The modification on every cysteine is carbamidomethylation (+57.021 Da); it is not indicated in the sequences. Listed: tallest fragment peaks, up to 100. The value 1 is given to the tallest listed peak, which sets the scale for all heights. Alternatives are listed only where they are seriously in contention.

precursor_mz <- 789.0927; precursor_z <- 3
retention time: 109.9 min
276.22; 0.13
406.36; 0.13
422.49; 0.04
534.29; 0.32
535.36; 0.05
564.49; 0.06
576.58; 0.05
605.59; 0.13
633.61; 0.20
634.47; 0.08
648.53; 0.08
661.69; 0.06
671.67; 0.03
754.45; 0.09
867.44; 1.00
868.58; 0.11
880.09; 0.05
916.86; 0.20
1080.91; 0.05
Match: (pyro)-QFFQVPLNIPKDFFGETVKK
Probability correct: 90%
Close rivals: none in contention
Mass error: +1.9 ppm
Intensity explained: 78%
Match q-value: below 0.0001
Taxon: Mus musculus
Annotated peaks: {"406.36": "b3", "422.49": "b7(2+)", "534.29": "b4", "535.36": "b4+i", "605.59": "a5 or y16-H2O(3+)", "633.61": "b5", "634.47": "b5+i", "661.69": "y6", "867.44": "y15(2+)", "916.86": "y16(2+)"}

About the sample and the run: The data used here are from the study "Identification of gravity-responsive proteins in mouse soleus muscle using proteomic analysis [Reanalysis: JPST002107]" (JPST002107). The material is from Mus musculus. Proteomic study of mouse soleus muscle under altered gravity (spaceflight, hypergravity and hindlimb unloading) to find gravity-responsive proteins linked to muscle and bone loss. Muscles from male C57BL/6J mice were analysed against matched controls, and soluble and insoluble protein fractions appear to have been measured separately. Experimental condition: strain: C57BL/6J; material: soleus muscle; treatment: spaceflight. enzyme=trypsin. Tandem mass spectra were obtained on LTQ Orbitrap Elite. Fragment tolerance: 0.5 m/z.